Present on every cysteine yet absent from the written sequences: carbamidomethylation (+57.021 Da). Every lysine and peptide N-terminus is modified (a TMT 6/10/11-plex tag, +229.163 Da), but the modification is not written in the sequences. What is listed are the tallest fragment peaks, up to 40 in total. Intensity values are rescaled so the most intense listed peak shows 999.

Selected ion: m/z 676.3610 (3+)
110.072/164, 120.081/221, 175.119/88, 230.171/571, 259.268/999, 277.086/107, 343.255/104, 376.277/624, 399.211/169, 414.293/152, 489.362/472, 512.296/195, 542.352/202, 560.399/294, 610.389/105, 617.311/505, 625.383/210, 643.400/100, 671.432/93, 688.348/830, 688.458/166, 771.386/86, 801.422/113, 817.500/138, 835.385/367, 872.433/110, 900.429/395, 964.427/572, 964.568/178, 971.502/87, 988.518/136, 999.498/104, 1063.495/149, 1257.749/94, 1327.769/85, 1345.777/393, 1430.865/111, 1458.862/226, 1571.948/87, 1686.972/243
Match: TGNDAM(ox)EVFEQALK
P(correct): 0.90
Modified residues: oxidation on M6
Elemental formula: C82[13C]8H145N19[15N]2O29S
Theoretical neutral mass: 2026.0447 Da
From protein: Small ribosomal subunit protein uS7 (rpsG, P21469)
Residues: 54-67
Interpreted peaks:
110.072/164 = none, 120.081/221 = immonium F, 175.119/88 = none, 230.171/571 = cleaved tag, 259.268/999 = none, 277.086/107 = int(M(ox)E), 343.255/104 = none, 376.277/624 = y(1), 399.211/169 = none, 414.293/152 = none, 489.362/472 = y(2), 512.296/195 = none, 542.352/202 = none, 560.399/294 = y(3), 610.389/105 = none, 617.311/505 = b(4), 625.383/210 = none, 643.400/100 = none, 671.432/93 = y(4)-NH3, 688.348/830 = b(5), 688.458/166 = y(4), 771.386/86 = b(6)-CH4SO, 801.422/113 = none, 817.500/138 = y(5), 835.385/367 = b(6), 872.433/110 = none, 900.429/395 = b(7)-CH4SO, 964.427/572 = b(7), 964.568/178 = y(6), 971.502/87 = none, 988.518/136 = none, 999.498/104 = b(8)-CH4SO, 1063.495/149 = b(8), 1257.749/94 = none, 1327.769/85 = none, 1345.777/393 = none, 1430.865/111 = none, 1458.862/226 = none, 1571.948/87 = none, 1686.972/243 = none

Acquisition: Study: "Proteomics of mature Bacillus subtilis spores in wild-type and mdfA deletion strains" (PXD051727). The sample material stems from Bacillus subtilis PY79. Sample details: strain: PY79; material: mature spores; extract: high pH reversed-phase peptide fraction; fraction: 3. enzyme=trypsin. The experiment used Orbitrap Fusion as its mass spectrometer.